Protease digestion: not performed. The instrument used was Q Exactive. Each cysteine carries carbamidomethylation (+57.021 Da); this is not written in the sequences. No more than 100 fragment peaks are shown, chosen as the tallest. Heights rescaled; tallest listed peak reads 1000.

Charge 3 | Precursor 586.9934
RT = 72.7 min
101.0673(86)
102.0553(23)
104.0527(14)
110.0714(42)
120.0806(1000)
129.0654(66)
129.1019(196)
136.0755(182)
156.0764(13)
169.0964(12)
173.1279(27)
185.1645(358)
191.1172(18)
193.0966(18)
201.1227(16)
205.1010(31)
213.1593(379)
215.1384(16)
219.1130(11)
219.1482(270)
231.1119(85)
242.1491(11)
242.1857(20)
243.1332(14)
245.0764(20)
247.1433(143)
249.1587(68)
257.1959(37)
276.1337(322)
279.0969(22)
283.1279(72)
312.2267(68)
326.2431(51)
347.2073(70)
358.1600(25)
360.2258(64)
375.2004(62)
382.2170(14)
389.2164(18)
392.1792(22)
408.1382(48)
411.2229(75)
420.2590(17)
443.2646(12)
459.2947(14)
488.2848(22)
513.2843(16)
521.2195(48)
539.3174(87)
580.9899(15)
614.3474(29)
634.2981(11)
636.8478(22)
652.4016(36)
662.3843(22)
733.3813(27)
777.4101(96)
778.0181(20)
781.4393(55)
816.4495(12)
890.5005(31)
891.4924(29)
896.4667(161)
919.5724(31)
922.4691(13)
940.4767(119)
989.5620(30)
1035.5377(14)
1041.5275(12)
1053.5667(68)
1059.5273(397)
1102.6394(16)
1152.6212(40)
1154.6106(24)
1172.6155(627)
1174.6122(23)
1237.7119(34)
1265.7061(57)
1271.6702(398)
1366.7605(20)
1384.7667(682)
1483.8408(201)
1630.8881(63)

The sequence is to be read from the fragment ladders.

The precursor's neutral mass is 1757.958 Da, given m/z 586.9934 and charge 3+.

y ions, from the C-terminus, starting at water plus a proton (19.018):
y2 283.1279: +264.1101 = a gap that could be T + Y
y3 411.2229: +128.0950 = K
y4 539.3174: +128.0945 = K
y5 652.4016: +113.0842 = L/I
y6 781.4393: +129.0377 = E
y7 896.4667: +115.0274 = D
y8 1059.5273: +163.0606 = Y
y9 1172.6155: +113.0882 = L/I
y10 1271.6702: +99.0547 = V
y11 1384.7667: +113.0965 = L/I
y12 1483.8408: +99.0741 = V
The last y ion falls 275.12 short of MH+, which corresponds to a gap that could be F + Q, or K + M(+15.99)

b series | from N-terminus | start H+ (1.007):
b 129.0654: +128.0581 = a gap that could be Q, or A + G
b 276.1337: +147.0683 = F
b 375.2004: +99.0667 = V
b 488.2848: +113.0844 = L/I

Combined: [gap 128.0581]FVLVLYDELKK[gap 264.1101]. These steps give only the mass of each gap. Each L may be isoleucine.

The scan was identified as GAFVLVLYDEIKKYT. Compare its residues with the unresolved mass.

- GA: calculated 128.059, observed 128.0581
- YT: calculated 264.111, observed 264.1101
The whole peptide comes to 1757.960 Da, against 1757.958 measured.

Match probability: 0.99
Labelled peaks:
102.0553	y(1)-H2O+
120.0806	imm(F)
129.0654	b(2)+
136.0755	imm(Y)
185.1645	internal VL-CO
191.1172	internal AF-CO
213.1593	internal VL
215.1384	internal EI-CO
219.1130	internal AF
219.1482	internal FV-CO
242.1857	internal IK
243.1332	internal EI
245.0764	internal DE
247.1433	internal FV
257.1959	internal KK
276.1337	b(3)+
279.0969	internal YD
283.1279	y(2)+
312.2267	internal VLV
326.2431	internal LVL
347.2073	a(4)+
358.1600	internal DEI
360.2258	internal FVL
375.2004	b(4)+
382.2170	y(6)-H2O++
392.1792	internal LYD
408.1382	internal YDE
411.2229	y(3)+
420.2590	internal KKY
459.2947	internal FVLV
488.2848	b(5)+
521.2195	internal LYDE
539.3174	y(4)+
580.9899	p-H2O+++
652.4016	y(5)+
781.4393	y(6)+
896.4667	y(7)+
1041.5275	y(8)-H2O+
1059.5273	y(8)+
1154.6106	y(9)-H2O+
1172.6155	y(9)+
1271.6702	y(10)+
1366.7605	y(11)-H2O+
1384.7667	y(11)+
1483.8408	y(12)+
1630.8881	y(13)+